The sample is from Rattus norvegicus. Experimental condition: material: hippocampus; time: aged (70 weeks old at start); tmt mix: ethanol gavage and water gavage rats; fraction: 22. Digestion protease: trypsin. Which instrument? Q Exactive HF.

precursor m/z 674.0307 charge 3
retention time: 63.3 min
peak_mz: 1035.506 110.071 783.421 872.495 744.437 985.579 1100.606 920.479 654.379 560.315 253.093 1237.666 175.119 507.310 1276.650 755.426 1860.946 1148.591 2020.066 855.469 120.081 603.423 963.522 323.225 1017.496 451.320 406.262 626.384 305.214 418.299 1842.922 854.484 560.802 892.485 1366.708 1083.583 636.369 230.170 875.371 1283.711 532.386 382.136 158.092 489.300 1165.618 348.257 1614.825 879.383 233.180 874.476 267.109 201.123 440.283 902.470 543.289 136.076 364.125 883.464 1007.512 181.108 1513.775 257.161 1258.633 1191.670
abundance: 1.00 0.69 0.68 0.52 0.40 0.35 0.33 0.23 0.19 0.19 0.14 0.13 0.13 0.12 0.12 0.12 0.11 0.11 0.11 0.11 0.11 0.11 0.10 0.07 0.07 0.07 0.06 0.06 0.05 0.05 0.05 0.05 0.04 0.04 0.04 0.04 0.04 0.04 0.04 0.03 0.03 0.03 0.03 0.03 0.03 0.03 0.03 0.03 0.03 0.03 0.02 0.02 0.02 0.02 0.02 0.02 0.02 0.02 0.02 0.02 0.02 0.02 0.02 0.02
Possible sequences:
  [+304.2071]-TTFEHDIQALGTQVR, 0.99
Elemental formula: C82[13C]7H143N23[15N]2O28 | Monoisotopic mass: 2019.0710 Da | Precursor mass error: -0.4 ppm | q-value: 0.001 | Neutral mass: 2019.070 Da | Peptide ends: one end was not made by the enzyme
Fragment annotation:
110.07  imm(H)
120.08  imm(F)
158.09  y1-17
175.12  y1
253.09  int HD
257.16  y2-17
267.11  int EH
305.21  tag ion
364.13  int EHD-18
382.14  int EHD
406.26  b1
489.30  b2-18
507.31  b2
543.29  y5-17
560.32  y5
626.38  a3
636.37  b3-18
654.38  b3
744.44  y7
755.43  a4
783.42  b4
854.48  y8-18
855.47  y8-17
872.50  y8
892.49  a5
902.47  b5-18
920.48  b5
985.58  y9
1007.51  a6
1017.50  b6-18
1035.51  b6
1083.58  y10-17
1100.61  y10
1148.59  b7
1237.67  y11
1258.63  b8-18
1276.65  b8
1366.71  y12
1513.78  y13
1614.83  y14
2020.07  precursor